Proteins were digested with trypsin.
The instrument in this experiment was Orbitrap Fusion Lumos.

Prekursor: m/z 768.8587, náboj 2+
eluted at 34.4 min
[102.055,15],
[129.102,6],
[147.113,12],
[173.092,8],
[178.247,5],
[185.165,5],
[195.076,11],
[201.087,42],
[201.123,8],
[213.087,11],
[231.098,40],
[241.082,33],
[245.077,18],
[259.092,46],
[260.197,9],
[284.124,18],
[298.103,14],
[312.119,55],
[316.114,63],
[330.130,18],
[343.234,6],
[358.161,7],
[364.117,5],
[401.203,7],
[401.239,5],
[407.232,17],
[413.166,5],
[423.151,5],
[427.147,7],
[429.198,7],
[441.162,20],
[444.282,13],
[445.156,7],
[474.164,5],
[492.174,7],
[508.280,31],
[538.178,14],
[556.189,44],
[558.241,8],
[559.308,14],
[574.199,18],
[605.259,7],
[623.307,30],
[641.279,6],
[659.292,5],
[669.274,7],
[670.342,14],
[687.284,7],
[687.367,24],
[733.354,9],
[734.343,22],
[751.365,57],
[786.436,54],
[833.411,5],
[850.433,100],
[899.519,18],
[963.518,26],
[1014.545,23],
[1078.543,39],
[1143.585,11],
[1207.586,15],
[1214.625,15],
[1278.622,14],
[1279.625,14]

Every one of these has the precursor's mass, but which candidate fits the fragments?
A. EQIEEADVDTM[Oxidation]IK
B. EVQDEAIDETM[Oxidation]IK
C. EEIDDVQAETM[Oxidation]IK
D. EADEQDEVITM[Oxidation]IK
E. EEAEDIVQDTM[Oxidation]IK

E. Matched b and y ions: 6 for A, 4 for B, 6 for C, 7 for D and 15 for E.

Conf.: 99%
Identified fragments:
102.06: a1
129.10: y1-H2O
147.11: y1
173.09: int. EA-CO
201.09: int. EA
231.10: a2
241.08: b2-H2O
245.08: int. ED
259.09: b2
260.20: y2
298.10: int. AED-H2O
312.12: b3-H2O
316.11: int. AED
330.13: b3
343.23: y3-CH4SO
358.16: int. EDI
364.12: int. DTM[Oxidation]
407.23: y3
429.20: int. AEDI
441.16: b4-H2O
444.28: y4-CH4SO
445.16: int. EAED
492.17: int. QDTM[Oxidation]
508.28: y4
556.19: b5-H2O
559.31: y5-CH4SO
574.20: b5
623.31: y5
659.29: a6
669.27: b6-H2O
687.28: b6
687.37: y6-CH4SO
733.35: y6-H2O
734.34: y6-NH3
751.37: y6
786.44: y7-CH4SO
833.41: y7-NH3
850.43: y7
899.52: y8-CH4SO
963.52: y8
1014.55: y9-CH4SO
1078.54: y9
1143.59: y10-CH4SO
1207.59: y10
1214.63: y11-CH4SO
1278.62: y11
1279.63: y11 13C